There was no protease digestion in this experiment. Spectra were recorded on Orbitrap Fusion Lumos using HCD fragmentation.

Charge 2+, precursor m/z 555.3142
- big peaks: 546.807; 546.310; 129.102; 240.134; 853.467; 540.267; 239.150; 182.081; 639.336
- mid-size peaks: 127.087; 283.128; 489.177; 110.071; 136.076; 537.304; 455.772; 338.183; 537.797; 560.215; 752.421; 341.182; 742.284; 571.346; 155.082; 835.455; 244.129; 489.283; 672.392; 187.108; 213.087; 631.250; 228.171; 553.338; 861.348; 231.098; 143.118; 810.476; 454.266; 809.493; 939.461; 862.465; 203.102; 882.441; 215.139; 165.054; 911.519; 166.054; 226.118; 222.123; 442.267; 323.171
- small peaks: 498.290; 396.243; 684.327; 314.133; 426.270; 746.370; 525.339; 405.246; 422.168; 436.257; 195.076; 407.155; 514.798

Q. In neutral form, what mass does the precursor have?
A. 1108.614 Da [(m/z − 1.00728) × 2].

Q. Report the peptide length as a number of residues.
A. The peptide has 9 residues.

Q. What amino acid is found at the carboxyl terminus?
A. Residue: tyrosine (Y).

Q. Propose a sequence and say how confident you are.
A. QKTIVKETY
Estimated confidence: very high
Competing matches: -

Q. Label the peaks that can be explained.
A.
| m/z | ion |
|---|---|
| 546.807 | p-H2O++ iso1 |
| 546.310 | p-H2O++ |
| 240.134 | b_2-NH3 |
| 853.467 | y_7 |
| 540.267 | y_4 |
| 239.150 | b_2-H2O |
| 182.081 | y_1 |
| 639.336 | y_5 |
| 283.128 | y_2 |
| 136.076 | Y immonium |
| 455.772 | b_8-H2O++ |
| 752.421 | y_6 |
| 341.182 | b_3-NH3 |
| 835.455 | y_7-H2O |
| 213.087 | int ET-H2O |
| 228.171 | int VK |
| 553.338 | b_5-NH3 |
| 231.098 | int ET |
| 810.476 | b_7-NH3 |
| 454.266 | b_4-NH3 |
| 809.493 | b_7-H2O |
| 203.102 | int ET-CO |
| 215.139 | int TI |
| 911.519 | b_8-NH3 |
| 405.246 | b_7-H2O++ |

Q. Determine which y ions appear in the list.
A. y1, y2, y4, y5, y6 and y7.